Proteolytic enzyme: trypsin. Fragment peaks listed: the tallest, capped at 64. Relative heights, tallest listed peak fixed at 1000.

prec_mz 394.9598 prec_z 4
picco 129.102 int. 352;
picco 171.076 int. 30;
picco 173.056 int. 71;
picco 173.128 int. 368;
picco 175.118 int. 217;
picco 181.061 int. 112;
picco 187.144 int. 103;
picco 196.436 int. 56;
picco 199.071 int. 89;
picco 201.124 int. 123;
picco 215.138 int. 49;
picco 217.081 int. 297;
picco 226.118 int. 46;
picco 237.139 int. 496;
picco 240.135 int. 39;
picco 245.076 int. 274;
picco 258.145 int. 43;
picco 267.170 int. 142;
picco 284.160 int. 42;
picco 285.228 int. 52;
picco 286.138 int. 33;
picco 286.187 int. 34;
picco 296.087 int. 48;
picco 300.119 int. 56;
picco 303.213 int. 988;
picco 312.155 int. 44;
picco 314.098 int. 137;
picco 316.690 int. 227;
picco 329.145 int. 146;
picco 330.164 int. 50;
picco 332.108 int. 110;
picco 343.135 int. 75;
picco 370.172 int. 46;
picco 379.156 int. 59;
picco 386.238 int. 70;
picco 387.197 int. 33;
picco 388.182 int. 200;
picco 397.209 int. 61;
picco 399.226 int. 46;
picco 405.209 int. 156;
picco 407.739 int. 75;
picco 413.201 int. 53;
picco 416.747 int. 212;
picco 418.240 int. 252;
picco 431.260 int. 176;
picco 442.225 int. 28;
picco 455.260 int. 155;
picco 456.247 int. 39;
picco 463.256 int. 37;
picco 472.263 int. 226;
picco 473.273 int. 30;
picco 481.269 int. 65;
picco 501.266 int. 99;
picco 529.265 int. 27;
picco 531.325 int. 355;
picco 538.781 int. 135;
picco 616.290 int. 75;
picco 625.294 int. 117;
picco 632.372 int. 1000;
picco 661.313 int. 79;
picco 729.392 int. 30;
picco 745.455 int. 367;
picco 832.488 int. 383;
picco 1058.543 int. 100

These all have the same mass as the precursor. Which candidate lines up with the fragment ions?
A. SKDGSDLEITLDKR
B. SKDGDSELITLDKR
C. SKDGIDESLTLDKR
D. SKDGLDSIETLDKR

C - SKDGIDESLTLDKR. Ion types: b and y; matched: 8 for A, 8 for B, 14 for C and 11 for D.

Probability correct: 99%
Annotated peaks: y1 (175.118) | y2 (303.213) | y3 (418.240) | y4 (531.325) | y5 (632.372) | y5^2 (316.690) | y6 (745.455) | y7 (832.488) | y7^2 (416.747) | y8^2 (481.269) | y9^2 (538.781) | b4 (388.182) | b5 (501.266) | b6 (616.290) | y2-17 (286.187) | y7-18^2 (407.739) | y8-18^2 (472.263) | y9-18 (1058.543) | b4-18 (370.172) | a5 (473.273) | int(DG) (173.056) | int(SL-28) (173.128) | int(LT-28) (187.144) | int(ES-18) (199.071) | int(SL) (201.124) | int(LT) (215.138) | int(ES) (217.081) | int(DE) (245.076) | int(DGI) (286.138) | int(ESL-18) (312.155) | int(DES-18) (314.098) | int(ESL) (330.164) | int(DES) (332.108)